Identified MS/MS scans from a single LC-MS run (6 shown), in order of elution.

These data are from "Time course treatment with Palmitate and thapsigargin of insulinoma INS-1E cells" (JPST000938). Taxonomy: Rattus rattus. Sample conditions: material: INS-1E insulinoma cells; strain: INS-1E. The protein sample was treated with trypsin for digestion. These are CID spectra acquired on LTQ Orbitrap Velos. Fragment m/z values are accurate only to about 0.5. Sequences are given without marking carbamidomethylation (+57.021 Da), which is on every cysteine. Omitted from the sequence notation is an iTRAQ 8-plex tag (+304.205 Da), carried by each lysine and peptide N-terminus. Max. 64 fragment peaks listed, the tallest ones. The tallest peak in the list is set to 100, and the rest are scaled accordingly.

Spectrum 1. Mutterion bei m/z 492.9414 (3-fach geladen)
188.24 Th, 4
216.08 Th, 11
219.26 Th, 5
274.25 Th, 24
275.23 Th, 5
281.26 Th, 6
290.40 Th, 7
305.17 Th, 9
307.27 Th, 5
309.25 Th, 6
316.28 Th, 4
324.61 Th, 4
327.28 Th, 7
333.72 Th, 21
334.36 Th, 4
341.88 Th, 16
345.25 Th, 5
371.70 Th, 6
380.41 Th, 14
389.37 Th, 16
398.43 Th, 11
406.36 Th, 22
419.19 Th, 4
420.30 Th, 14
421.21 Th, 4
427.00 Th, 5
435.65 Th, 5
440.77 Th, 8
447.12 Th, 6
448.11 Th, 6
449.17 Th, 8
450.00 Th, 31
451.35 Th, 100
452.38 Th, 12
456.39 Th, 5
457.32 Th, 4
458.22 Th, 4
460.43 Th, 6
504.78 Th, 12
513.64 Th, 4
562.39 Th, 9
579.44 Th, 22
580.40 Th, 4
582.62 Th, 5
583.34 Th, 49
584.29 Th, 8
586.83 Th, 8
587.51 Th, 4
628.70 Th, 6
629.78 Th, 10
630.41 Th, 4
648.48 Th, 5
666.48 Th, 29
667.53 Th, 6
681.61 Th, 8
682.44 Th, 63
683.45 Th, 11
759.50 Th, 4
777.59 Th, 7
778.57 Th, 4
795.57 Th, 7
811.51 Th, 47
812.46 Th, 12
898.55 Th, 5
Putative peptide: DYVESQK (prob. 99%)
Annotation:
188.24 Th, 4 "unassigned"
216.08 Th, 11 "unassigned"
219.26 Th, 5 "unassigned"
274.25 Th, 24 "unassigned"
275.23 Th, 5 "unassigned"
281.26 Th, 6 "unassigned"
290.40 Th, 7 "unassigned"
305.17 Th, 9 "unassigned"
307.27 Th, 5 "unassigned"
309.25 Th, 6 "unassigned"
316.28 Th, 4 "unassigned"
324.61 Th, 4 "unassigned"
327.28 Th, 7 "unassigned"
333.72 Th, 21 "y3^2"
334.36 Th, 4 "unassigned"
341.88 Th, 16 "b3^2"
345.25 Th, 5 "unassigned"
371.70 Th, 6 "unassigned"
380.41 Th, 14 "unassigned"
389.37 Th, 16 "y4-H2O^2"
398.43 Th, 11 "y4^2"
406.36 Th, 22 "b4^2"
419.19 Th, 4 "unassigned"
420.30 Th, 14 "b1"
421.21 Th, 4 "b1 13C"
427.00 Th, 5 "unassigned"
435.65 Th, 5 "unassigned"
440.77 Th, 8 "unassigned"
447.12 Th, 6 "unassigned"
448.11 Th, 6 "unassigned"
449.17 Th, 8 "unassigned"
450.00 Th, 31 "b5^2"
451.35 Th, 100 "y1"
452.38 Th, 12 "y1 13C"
456.39 Th, 5 "unassigned"
457.32 Th, 4 "unassigned"
458.22 Th, 4 "unassigned"
460.43 Th, 6 "unassigned"
504.78 Th, 12 "b6-H2O^2"
513.64 Th, 4 "unassigned"
562.39 Th, 9 "y2-NH3"
579.44 Th, 22 "y2"
580.40 Th, 4 "y2 13C"
582.62 Th, 5 "unassigned"
583.34 Th, 49 "b2"
584.29 Th, 8 "b2 13C"
586.83 Th, 8 "unassigned"
587.51 Th, 4 "unassigned"
628.70 Th, 6 "unassigned"
629.78 Th, 10 "unassigned"
630.41 Th, 4 "unassigned"
648.48 Th, 5 "y3-H2O"
666.48 Th, 29 "y3"
667.53 Th, 6 "y3 13C"
681.61 Th, 8 "unassigned"
682.44 Th, 63 "b3"
683.45 Th, 11 "b3 13C"
759.50 Th, 4 "unassigned"
777.59 Th, 7 "unassigned"
778.57 Th, 4 "unassigned"
795.57 Th, 7 "y4"
811.51 Th, 47 "b4"
812.46 Th, 12 "b4 13C"
898.55 Th, 5 "b5"

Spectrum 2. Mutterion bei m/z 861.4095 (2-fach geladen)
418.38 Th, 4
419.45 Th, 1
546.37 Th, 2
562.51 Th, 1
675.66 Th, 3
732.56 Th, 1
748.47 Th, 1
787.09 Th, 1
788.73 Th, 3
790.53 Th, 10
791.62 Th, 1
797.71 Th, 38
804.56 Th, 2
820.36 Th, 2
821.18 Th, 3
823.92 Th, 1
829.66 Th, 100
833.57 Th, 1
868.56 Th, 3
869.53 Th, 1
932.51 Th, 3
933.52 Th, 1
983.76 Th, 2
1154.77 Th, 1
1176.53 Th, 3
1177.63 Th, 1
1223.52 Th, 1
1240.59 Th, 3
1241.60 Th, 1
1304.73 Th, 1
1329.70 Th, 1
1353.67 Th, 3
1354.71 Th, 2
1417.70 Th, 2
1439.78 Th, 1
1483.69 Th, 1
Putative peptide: LQEDTQYM(+15.99)AM(+15.99)R (prob. 90%)
Annotation:
418.38 Th, 4 "b1"
419.45 Th, 1 "b1 13C"
546.37 Th, 2 "unassigned"
562.51 Th, 1 "unassigned"
675.66 Th, 3 "b3"
732.56 Th, 1 "unassigned"
748.47 Th, 1 "unassigned"
787.09 Th, 1 "unassigned"
788.73 Th, 3 "unassigned"
790.53 Th, 10 "b4"
791.62 Th, 1 "b4 13C"
797.71 Th, 38 "unassigned"
804.56 Th, 2 "unassigned"
820.36 Th, 2 "unassigned"
821.18 Th, 3 "unassigned"
823.92 Th, 1 "unassigned"
829.66 Th, 100 "unassigned"
833.57 Th, 1 "unassigned"
868.56 Th, 3 "unassigned"
869.53 Th, 1 "unassigned"
932.51 Th, 3 "y7"
933.52 Th, 1 "y7 13C"
983.76 Th, 2 "unassigned"
1154.77 Th, 1 "unassigned"
1176.53 Th, 3 "y9"
1177.63 Th, 1 "y9 13C"
1223.52 Th, 1 "unassigned"
1240.59 Th, 3 "unassigned"
1241.60 Th, 1 "unassigned"
1304.73 Th, 1 "unassigned"
1329.70 Th, 1 "b8"
1353.67 Th, 3 "unassigned"
1354.71 Th, 2 "unassigned"
1417.70 Th, 2 "unassigned"
1439.78 Th, 1 "unassigned"
1483.69 Th, 1 "unassigned"

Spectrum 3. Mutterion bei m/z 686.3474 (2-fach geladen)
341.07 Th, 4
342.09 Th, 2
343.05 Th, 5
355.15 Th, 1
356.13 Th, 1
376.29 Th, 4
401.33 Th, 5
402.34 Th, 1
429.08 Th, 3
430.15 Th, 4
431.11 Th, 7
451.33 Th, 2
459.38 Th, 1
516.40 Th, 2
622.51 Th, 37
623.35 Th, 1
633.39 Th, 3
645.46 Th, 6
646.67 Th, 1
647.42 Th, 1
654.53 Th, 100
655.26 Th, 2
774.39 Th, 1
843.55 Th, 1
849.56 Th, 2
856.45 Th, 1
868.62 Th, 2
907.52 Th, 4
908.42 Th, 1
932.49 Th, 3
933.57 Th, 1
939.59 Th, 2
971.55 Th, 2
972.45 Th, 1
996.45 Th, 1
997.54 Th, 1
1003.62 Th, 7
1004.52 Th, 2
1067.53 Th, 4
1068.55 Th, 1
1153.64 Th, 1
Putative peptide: AM(+15.99)GM(+15.99)EDILR (prob. 90%)
Annotation:
341.07 Th, 4 "unassigned"
342.09 Th, 2 "unassigned"
343.05 Th, 5 "unassigned"
355.15 Th, 1 "unassigned"
356.13 Th, 1 "unassigned"
376.29 Th, 4 "b1"
401.33 Th, 5 "y3"
402.34 Th, 1 "y3 13C"
429.08 Th, 3 "unassigned"
430.15 Th, 4 "unassigned"
431.11 Th, 7 "unassigned"
451.33 Th, 2 "unassigned"
459.38 Th, 1 "unassigned"
516.40 Th, 2 "y4"
622.51 Th, 37 "unassigned"
623.35 Th, 1 "unassigned"
633.39 Th, 3 "unassigned"
645.46 Th, 6 "y5"
646.67 Th, 1 "unassigned"
647.42 Th, 1 "unassigned"
654.53 Th, 100 "unassigned"
655.26 Th, 2 "unassigned"
774.39 Th, 1 "unassigned"
843.55 Th, 1 "unassigned"
849.56 Th, 2 "unassigned"
856.45 Th, 1 "b5"
868.62 Th, 2 "unassigned"
907.52 Th, 4 "unassigned"
908.42 Th, 1 "unassigned"
932.49 Th, 3 "unassigned"
933.57 Th, 1 "unassigned"
939.59 Th, 2 "unassigned"
971.55 Th, 2 "b6"
972.45 Th, 1 "b6 13C"
996.45 Th, 1 "unassigned"
997.54 Th, 1 "unassigned"
1003.62 Th, 7 "unassigned"
1004.52 Th, 2 "unassigned"
1067.53 Th, 4 "b7-NH3"
1068.55 Th, 1 "b7-NH3 13C"
1153.64 Th, 1 "unassigned"

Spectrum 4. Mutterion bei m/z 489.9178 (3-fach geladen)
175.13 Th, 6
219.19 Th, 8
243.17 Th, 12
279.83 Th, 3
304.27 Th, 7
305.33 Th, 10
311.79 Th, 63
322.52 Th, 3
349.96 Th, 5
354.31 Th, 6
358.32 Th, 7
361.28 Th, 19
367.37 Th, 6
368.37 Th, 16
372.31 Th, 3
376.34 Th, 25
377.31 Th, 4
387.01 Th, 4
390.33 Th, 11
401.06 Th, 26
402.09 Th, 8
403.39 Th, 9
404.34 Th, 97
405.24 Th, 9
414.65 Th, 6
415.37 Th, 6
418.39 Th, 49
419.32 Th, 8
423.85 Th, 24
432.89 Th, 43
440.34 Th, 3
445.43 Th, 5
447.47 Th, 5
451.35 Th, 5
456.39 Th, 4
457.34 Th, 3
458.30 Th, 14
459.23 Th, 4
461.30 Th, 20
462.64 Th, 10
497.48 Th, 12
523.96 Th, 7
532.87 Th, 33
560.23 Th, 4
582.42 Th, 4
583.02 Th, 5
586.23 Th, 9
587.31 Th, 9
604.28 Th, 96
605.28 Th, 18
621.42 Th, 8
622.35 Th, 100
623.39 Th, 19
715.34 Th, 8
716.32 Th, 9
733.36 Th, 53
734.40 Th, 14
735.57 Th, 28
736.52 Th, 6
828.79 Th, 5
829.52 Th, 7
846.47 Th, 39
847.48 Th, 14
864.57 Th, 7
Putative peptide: VAM(+15.99)LEENGER (prob. 99%)
Annotation:
175.13 Th, 6 "y1"
219.19 Th, 8 "unassigned"
243.17 Th, 12 "unassigned"
279.83 Th, 3 "unassigned"
304.27 Th, 7 "y2"
305.33 Th, 10 "unassigned"
311.79 Th, 63 "b3^2"
322.52 Th, 3 "unassigned"
349.96 Th, 5 "unassigned"
354.31 Th, 6 "unassigned"
358.32 Th, 7 "unassigned"
361.28 Th, 19 "y3"
367.37 Th, 6 "y6^2"
368.37 Th, 16 "b4^2"
372.31 Th, 3 "unassigned"
376.34 Th, 25 "a1"
377.31 Th, 4 "unassigned"
387.01 Th, 4 "unassigned"
390.33 Th, 11 "unassigned"
401.06 Th, 26 "unassigned"
402.09 Th, 8 "unassigned"
403.39 Th, 9 "unassigned"
404.34 Th, 97 "b1"
405.24 Th, 9 "b1 13C"
414.65 Th, 6 "unassigned"
415.37 Th, 6 "unassigned"
418.39 Th, 49 "unassigned"
419.32 Th, 8 "unassigned"
423.85 Th, 24 "y7^2 or b5-H2O^2"
432.89 Th, 43 "b5^2"
440.34 Th, 3 "unassigned"
445.43 Th, 5 "unassigned"
447.47 Th, 5 "a2"
451.35 Th, 5 "unassigned"
456.39 Th, 4 "unassigned"
457.34 Th, 3 "unassigned"
458.30 Th, 14 "y4-NH3 or b2-NH3"
459.23 Th, 4 "unassigned"
461.30 Th, 20 "unassigned"
462.64 Th, 10 "unassigned"
497.48 Th, 12 "b6^2 or y8^2"
523.96 Th, 7 "unassigned"
532.87 Th, 33 "y9^2"
560.23 Th, 4 "unassigned"
582.42 Th, 4 "unassigned"
583.02 Th, 5 "b8^2"
586.23 Th, 9 "unassigned"
587.31 Th, 9 "unassigned"
604.28 Th, 96 "y5"
605.28 Th, 18 "y5 13C"
621.42 Th, 8 "unassigned"
622.35 Th, 100 "b3"
623.39 Th, 19 "b3 13C"
715.34 Th, 8 "y6-H2O"
716.32 Th, 9 "y6-NH3"
733.36 Th, 53 "y6"
734.40 Th, 14 "y6 13C"
735.57 Th, 28 "b4"
736.52 Th, 6 "b4 13C"
828.79 Th, 5 "unassigned"
829.52 Th, 7 "unassigned"
846.47 Th, 39 "y7"
847.48 Th, 14 "y7 13C"
864.57 Th, 7 "b5"

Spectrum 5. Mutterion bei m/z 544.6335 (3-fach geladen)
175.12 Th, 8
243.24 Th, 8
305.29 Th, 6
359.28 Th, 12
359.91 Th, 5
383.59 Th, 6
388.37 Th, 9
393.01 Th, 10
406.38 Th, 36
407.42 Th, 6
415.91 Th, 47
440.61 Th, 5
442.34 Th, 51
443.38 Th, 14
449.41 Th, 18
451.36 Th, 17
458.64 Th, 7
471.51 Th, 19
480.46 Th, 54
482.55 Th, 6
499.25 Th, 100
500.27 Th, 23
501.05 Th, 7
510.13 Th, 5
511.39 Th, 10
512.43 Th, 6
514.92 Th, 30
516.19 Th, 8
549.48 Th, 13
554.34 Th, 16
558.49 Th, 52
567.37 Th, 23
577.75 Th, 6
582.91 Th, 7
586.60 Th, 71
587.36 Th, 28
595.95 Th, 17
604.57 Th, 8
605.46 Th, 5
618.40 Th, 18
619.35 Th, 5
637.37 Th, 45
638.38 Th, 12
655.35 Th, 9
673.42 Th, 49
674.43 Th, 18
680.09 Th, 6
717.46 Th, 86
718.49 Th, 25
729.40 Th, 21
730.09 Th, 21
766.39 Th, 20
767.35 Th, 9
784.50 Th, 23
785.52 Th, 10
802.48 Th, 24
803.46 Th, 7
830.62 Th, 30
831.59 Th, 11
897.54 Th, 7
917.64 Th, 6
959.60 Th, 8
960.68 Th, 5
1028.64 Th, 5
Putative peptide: TPDVLESSGPAVR (prob. 99%)
Annotation:
175.12 Th, 8 "y1"
243.24 Th, 8 "unassigned"
305.29 Th, 6 "unassigned"
359.28 Th, 12 "b4^2"
359.91 Th, 5 "unassigned"
383.59 Th, 6 "unassigned"
388.37 Th, 9 "unassigned"
393.01 Th, 10 "unassigned"
406.38 Th, 36 "b1"
407.42 Th, 6 "b1 13C"
415.91 Th, 47 "b5^2"
440.61 Th, 5 "unassigned"
442.34 Th, 51 "y4"
443.38 Th, 14 "y4 13C"
449.41 Th, 18 "y9-H2O^2"
451.36 Th, 17 "unassigned"
458.64 Th, 7 "unassigned"
471.51 Th, 19 "b6-H2O^2"
480.46 Th, 54 "b6^2"
482.55 Th, 6 "unassigned"
499.25 Th, 100 "y5"
500.27 Th, 23 "y5 13C"
501.05 Th, 7 "unassigned"
510.13 Th, 5 "unassigned"
511.39 Th, 10 "unassigned"
512.43 Th, 6 "unassigned"
514.92 Th, 30 "b7-H2O^2"
516.19 Th, 8 "unassigned"
549.48 Th, 13 "unassigned"
554.34 Th, 16 "unassigned"
558.49 Th, 52 "b8-H2O^2"
567.37 Th, 23 "b8^2"
577.75 Th, 6 "unassigned"
582.91 Th, 7 "unassigned"
586.60 Th, 71 "unassigned"
587.36 Th, 28 "unassigned"
595.95 Th, 17 "b9^2"
604.57 Th, 8 "unassigned"
605.46 Th, 5 "unassigned"
618.40 Th, 18 "b3"
619.35 Th, 5 "b3 13C"
637.37 Th, 45 "unassigned"
638.38 Th, 12 "unassigned"
655.35 Th, 9 "unassigned"
673.42 Th, 49 "y7"
674.43 Th, 18 "y7 13C"
680.09 Th, 6 "b11^2"
717.46 Th, 86 "b4"
718.49 Th, 25 "b4 13C"
729.40 Th, 21 "b12^2"
730.09 Th, 21 "unassigned"
766.39 Th, 20 "unassigned"
767.35 Th, 9 "unassigned"
784.50 Th, 23 "y8-H2O"
785.52 Th, 10 "y8-H2O 13C"
802.48 Th, 24 "y8"
803.46 Th, 7 "y8 13C"
830.62 Th, 30 "b5"
831.59 Th, 11 "b5 13C"
897.54 Th, 7 "y9-H2O"
917.64 Th, 6 "unassigned"
959.60 Th, 8 "b6"
960.68 Th, 5 "b6 13C"
1028.64 Th, 5 "b7-H2O"

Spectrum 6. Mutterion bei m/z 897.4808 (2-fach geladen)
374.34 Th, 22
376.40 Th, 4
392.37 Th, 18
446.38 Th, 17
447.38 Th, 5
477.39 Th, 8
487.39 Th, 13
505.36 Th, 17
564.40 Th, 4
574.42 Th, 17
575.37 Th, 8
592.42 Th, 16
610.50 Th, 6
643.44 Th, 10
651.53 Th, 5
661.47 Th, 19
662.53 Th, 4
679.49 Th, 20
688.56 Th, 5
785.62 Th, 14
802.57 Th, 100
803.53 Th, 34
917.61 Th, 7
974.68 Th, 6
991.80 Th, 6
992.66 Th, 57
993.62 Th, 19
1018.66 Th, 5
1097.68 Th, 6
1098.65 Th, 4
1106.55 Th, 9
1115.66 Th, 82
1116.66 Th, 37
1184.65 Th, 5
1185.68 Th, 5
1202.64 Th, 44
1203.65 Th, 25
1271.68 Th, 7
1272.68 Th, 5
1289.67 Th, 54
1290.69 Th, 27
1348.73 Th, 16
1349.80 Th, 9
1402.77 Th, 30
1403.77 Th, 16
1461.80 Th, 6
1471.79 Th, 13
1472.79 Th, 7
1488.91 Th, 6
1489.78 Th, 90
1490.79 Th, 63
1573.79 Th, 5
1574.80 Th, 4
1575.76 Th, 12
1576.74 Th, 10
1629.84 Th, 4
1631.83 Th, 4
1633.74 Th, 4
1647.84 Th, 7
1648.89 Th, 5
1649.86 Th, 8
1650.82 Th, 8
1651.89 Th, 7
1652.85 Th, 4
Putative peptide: SLSSPTDNLELSAR (prob. 99%)
Annotation:
374.34 Th, 22 "unassigned"
376.40 Th, 4 "unassigned"
392.37 Th, 18 "b1"
446.38 Th, 17 "y4"
447.38 Th, 5 "y4 13C"
477.39 Th, 8 "a2"
487.39 Th, 13 "b2-H2O"
505.36 Th, 17 "b2"
564.40 Th, 4 "a3"
574.42 Th, 17 "b3-H2O"
575.37 Th, 8 "unassigned"
592.42 Th, 16 "b3"
610.50 Th, 6 "unassigned"
643.44 Th, 10 "unassigned"
651.53 Th, 5 "a4"
661.47 Th, 19 "b4-H2O"
662.53 Th, 4 "b4-H2O 13C"
679.49 Th, 20 "b4"
688.56 Th, 5 "y6"
785.62 Th, 14 "unassigned"
802.57 Th, 100 "y7"
803.53 Th, 34 "y7 13C"
917.61 Th, 7 "y8"
974.68 Th, 6 "b7-H2O"
991.80 Th, 6 "unassigned"
992.66 Th, 57 "b7"
993.62 Th, 19 "b7 13C"
1018.66 Th, 5 "y9"
1097.68 Th, 6 "y10-H2O"
1098.65 Th, 4 "unassigned"
1106.55 Th, 9 "b8"
1115.66 Th, 82 "y10"
1116.66 Th, 37 "y10 13C"
1184.65 Th, 5 "y11-H2O"
1185.68 Th, 5 "y11-NH3"
1202.64 Th, 44 "y11"
1203.65 Th, 25 "y11 13C"
1271.68 Th, 7 "y12-H2O"
1272.68 Th, 5 "unassigned"
1289.67 Th, 54 "y12"
1290.69 Th, 27 "y12 13C"
1348.73 Th, 16 "b10"
1349.80 Th, 9 "b10 13C"
1402.77 Th, 30 "y13"
1403.77 Th, 16 "y13 13C"
1461.80 Th, 6 "b11"
1471.79 Th, 13 "unassigned"
1472.79 Th, 7 "unassigned"
1488.91 Th, 6 "unassigned"
1489.78 Th, 90 "unassigned"
1490.79 Th, 63 "unassigned"
1573.79 Th, 5 "unassigned"
1574.80 Th, 4 "unassigned"
1575.76 Th, 12 "unassigned"
1576.74 Th, 10 "unassigned"
1629.84 Th, 4 "unassigned"
1631.83 Th, 4 "unassigned"
1633.74 Th, 4 "unassigned"
1647.84 Th, 7 "unassigned"
1648.89 Th, 5 "unassigned"
1649.86 Th, 8 "unassigned"
1650.82 Th, 8 "unassigned"
1651.89 Th, 7 "unassigned"
1652.85 Th, 4 "unassigned"